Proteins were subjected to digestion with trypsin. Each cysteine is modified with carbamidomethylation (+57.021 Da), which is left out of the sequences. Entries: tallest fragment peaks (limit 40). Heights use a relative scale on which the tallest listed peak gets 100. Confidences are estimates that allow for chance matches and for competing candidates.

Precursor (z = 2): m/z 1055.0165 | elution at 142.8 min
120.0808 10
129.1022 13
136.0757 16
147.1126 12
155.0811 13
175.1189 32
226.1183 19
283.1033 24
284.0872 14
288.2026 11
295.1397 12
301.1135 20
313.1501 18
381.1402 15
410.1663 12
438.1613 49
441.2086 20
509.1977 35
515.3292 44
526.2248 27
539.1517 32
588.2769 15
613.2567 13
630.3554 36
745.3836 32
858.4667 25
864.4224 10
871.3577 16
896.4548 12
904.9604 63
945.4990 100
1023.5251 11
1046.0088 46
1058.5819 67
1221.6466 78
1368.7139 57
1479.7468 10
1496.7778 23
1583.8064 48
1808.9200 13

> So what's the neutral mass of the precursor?
By the relation M = (m/z − 1.00728) × 2, M is 2108.018 Da.

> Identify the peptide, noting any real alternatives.
1. QGDPGASQFYLSLDDNLLR: 0.99

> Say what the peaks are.
imm. F (120.0808); imm. Y (136.0757); PG internal (155.0811); y1 (175.1189); PGA internal (226.1183); b3-H2O (283.1033); b3-NH3 (284.0872); y2 (288.2026); b3 (301.1135); PGAS internal (313.1501); b4-NH3 (381.1402); b5-NH3 (438.1613); PGASQ internal (441.2086); b6-NH3 (509.1977); y4 (515.3292); b6 (526.2248); PGASQF internal (588.2769); b7 (613.2567); y5 (630.3554); y6 (745.3836); y7 (858.4667); b9-NH3 (871.3577); y16-NH3(2+) (896.4548); y16(2+) (904.9604); y8 (945.4990); precursor-H2O(2+) (1046.0088); y9 (1058.5819); y10 (1221.6466); y11 (1368.7139); y12-NH3 (1479.7468); y12 (1496.7778); y13 (1583.8064); y16 (1808.9200)

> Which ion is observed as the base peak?
m/z 945.4990 represents y8, namely the last 8 residues (SLDDNLLR), charge 1+.

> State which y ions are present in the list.
y1, y2, y4, y5, y6, y7, y8, y9, y10, y11, y12, y13 and y16.

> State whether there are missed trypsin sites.
No site was missed.